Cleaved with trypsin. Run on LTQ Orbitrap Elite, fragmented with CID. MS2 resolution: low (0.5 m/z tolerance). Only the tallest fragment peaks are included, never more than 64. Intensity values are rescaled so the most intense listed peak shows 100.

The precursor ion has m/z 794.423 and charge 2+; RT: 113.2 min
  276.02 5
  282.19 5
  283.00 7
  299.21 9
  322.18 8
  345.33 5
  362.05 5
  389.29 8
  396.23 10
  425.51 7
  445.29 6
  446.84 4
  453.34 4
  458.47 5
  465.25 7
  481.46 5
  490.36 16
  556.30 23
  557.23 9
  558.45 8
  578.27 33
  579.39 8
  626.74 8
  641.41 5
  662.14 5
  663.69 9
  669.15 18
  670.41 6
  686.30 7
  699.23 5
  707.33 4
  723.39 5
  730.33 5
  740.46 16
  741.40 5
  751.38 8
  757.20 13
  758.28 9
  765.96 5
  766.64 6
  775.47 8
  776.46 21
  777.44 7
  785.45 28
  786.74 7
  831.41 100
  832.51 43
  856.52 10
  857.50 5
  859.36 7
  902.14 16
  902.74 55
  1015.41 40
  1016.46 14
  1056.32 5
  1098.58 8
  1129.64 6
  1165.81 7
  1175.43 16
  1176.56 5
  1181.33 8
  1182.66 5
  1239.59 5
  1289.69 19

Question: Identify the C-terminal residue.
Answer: Lysine, i.e. K.

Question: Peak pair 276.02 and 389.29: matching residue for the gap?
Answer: The match is leucine or isoleucine (L/I): gap 113.27, residue mass 113.08.

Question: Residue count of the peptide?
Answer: The peptide is 14 residues long.

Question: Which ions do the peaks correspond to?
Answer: 276.02 y2 | 389.29 y3 | 490.36 y4 | 831.41 y7 | 902.74 y8 | 1015.41 y9 | 1175.43 y10 | 1289.69 y11 | 730.33 y13(2+) | 299.21 b3 | 686.30 b6 | 757.20 b7 | 1098.58 b10 | 282.19 b3-NH3 | 396.23 b4-NH3 | 556.30 b5-NH3 | 669.15 b6-NH3 | 740.46 b7-NH3 | 1182.66 b11-NH3 | 785.45 parent-H2O(2+) | 557.23 b5-NH3 isotope | 741.40 b7-NH3 isotope | 832.51 y7 isotope | 1016.46 y9 isotope | 1176.56 y10 isotope

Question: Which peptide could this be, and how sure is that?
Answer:
- QAVNC[+57.0215]LAPMITLEK, 0.99

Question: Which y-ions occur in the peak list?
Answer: y2, y3, y4, y7, y8, y9, y10, y11 and y13.

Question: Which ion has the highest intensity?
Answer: You are looking at y7 at m/z 831.41, which corresponds to the last 7 residues (PMITLEK), charge 1+.